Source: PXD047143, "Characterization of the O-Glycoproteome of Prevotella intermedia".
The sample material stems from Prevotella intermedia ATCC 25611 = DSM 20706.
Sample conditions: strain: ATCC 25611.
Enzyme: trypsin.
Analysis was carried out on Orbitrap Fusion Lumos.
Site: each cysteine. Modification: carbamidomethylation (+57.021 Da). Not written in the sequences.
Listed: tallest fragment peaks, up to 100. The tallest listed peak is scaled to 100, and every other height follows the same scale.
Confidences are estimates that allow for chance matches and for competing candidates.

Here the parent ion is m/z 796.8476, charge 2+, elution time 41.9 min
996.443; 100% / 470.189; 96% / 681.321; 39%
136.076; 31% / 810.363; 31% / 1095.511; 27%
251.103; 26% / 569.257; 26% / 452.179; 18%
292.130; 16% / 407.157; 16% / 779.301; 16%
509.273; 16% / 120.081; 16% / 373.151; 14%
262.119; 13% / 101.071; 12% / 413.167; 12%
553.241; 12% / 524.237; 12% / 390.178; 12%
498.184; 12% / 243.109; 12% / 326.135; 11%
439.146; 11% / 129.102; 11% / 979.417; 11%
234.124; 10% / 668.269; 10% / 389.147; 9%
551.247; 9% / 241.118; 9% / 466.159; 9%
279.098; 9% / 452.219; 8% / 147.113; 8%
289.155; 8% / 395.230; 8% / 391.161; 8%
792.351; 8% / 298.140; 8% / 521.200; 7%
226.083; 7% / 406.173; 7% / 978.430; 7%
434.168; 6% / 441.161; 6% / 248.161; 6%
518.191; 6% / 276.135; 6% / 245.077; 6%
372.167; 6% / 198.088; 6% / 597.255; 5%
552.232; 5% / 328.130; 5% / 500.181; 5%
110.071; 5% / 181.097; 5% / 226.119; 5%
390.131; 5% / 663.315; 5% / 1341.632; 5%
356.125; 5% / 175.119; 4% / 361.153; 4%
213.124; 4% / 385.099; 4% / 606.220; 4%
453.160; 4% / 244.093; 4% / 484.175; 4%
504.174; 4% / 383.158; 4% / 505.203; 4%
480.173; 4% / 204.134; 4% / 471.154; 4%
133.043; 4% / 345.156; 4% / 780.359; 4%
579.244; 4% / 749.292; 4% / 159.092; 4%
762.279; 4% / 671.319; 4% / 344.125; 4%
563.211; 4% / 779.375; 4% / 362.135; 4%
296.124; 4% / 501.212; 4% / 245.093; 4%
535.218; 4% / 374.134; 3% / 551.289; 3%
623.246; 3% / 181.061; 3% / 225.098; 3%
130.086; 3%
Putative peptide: GDN[Ammonia-loss]DLVWEGDNFTK (moderate, 70%)
Neutral mass: 1591.681 Da
Fragment assignments: F immonium at 120.081; y1-H2O at 129.102; y1-NH3 at 130.086; y1 at 147.113; W immonium at 159.092; y2 at 248.161; N[Ammonia-loss]DL internal at 326.135; WEG internal at 373.151; b4 at 385.099; y3 at 395.230; GDNF internal at 434.168; DN[Ammonia-loss]DL internal at 441.161; a5 at 470.189; b5-H2O at 480.173; b5 at 498.184; y4 at 509.273; a6 at 569.257; b6-H2O at 579.244; b6 at 597.255; y6-H2O at 663.315; y6 at 681.321; y7-H2O at 792.351; y7 at 810.363; y8-H2O at 978.430; y8-NH3 at 979.417; y8 at 996.443; y9 at 1095.511